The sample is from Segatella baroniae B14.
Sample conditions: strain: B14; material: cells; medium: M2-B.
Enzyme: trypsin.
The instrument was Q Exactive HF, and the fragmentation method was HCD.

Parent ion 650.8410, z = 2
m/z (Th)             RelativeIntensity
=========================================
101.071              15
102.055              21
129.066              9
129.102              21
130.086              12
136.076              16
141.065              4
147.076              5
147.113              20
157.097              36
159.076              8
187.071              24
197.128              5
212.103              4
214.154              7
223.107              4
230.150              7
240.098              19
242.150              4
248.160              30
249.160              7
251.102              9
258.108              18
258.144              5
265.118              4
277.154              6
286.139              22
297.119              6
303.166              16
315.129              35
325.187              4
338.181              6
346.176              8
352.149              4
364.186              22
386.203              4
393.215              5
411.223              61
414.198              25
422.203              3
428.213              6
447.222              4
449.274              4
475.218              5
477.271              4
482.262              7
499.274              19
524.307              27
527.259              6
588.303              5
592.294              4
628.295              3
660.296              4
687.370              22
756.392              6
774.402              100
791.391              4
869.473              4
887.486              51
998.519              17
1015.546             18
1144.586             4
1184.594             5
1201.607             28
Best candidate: VGEQISYIYTK (confident, 99%)
PTMs: none; Chemical formula: C60H93N13O19; Calculated mass: 1299.6711 Da; Backbone bonds with an ion: 10 of 10; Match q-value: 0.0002; Taxon: Segatella baroniae
Annotated peaks: y1+ (147.11), y2+ (248.16), y3+ (411.22), y4+ (524.31), y5+ (687.37), y6+ (774.40), y7+ (887.49), y8+ (1015.55), y9+ (1144.59), y10+ (1201.61), b2+ (157.10), b3+ (286.14), b4+ (414.20), y1-NH3+ (130.09), y2-H2O+ (230.15), y3-H2O+ (393.22), y6-H2O+ (756.39), y7-H2O+ (869.47), y8-NH3+ (998.52), y8-H2O++ (499.27), a2+ (129.10), a3+ (258.14), a4+ (386.20), int GE-CO (159.08), int GE (187.07), int QI-CO (214.15), int SY-CO (223.11), int EQ-H2O (240.10), int QI (242.15), int YI-CO (249.16), int SY (251.10), int EQ (258.11), int YT (265.12), int YI (277.15), int GEQ-H2O (297.12), int GEQ (315.13), int ISY-H2O (346.18), int ISY (364.19), int GEQI (428.21), int ISYI (477.27), imm. Q (101.07), imm. E (102.06), imm. Y (136.08)